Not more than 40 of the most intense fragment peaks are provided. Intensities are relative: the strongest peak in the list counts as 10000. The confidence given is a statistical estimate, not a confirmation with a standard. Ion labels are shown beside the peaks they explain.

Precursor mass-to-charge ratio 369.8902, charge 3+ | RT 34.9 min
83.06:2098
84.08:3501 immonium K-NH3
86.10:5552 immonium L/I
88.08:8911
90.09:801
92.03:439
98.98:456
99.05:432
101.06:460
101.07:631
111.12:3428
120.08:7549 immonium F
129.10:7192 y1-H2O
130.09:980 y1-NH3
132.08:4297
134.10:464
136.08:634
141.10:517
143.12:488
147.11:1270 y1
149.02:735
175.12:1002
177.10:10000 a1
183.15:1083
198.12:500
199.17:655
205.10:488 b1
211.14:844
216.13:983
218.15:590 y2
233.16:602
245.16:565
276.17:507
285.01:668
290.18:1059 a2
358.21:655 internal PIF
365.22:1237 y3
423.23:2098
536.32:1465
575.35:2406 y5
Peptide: (+57.02)-FLSKPIFAK
Estimated confidence: 70%
Neutral mass: 1106.649 Da

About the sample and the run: Peptides were generated by digestion with trypsin. Fragmentation: HCD.